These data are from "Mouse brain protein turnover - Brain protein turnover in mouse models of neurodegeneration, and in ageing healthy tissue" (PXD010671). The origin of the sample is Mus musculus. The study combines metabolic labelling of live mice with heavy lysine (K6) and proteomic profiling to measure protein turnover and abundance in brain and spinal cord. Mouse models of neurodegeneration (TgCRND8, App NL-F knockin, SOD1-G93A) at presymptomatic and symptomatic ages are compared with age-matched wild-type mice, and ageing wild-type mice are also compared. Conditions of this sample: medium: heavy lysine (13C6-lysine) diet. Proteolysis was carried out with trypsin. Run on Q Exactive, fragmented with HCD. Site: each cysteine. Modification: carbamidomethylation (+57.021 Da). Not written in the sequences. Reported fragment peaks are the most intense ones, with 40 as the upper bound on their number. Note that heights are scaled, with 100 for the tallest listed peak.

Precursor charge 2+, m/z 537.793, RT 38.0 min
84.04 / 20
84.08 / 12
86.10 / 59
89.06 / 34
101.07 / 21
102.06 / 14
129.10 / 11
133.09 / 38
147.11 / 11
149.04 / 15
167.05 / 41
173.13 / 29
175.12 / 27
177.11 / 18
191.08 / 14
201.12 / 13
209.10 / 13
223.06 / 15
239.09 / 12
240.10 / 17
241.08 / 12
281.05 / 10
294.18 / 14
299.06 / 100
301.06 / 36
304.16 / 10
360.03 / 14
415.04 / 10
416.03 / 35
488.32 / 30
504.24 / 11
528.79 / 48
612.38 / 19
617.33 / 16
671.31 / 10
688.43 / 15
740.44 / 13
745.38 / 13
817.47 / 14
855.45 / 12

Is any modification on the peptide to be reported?
Nope.

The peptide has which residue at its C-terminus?
Residue: arginine (R).

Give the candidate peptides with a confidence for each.
QEESISIIR
How sure: secure, 99%

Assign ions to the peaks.
84.04 is imm(E-H2O), 86.10 is imm(L/I), 101.07 is a1, 102.06 is imm(E), 175.12 is y1, 240.10 is b2-H2O, 241.08 is b2-NH3, 488.32 is y4, 528.79 is p-H2O++, 688.43 is y6, 817.47 is y7

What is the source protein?
Transmembrane protein 94 (Tmem94, Q7TSH8), residues 1073 to 1081.

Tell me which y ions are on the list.
y1, y4, y6 and y7.

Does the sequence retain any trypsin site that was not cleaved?
No.

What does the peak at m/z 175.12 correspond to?
You are looking at y1 at m/z 175.12, which corresponds to the last residue (R), charge 1+.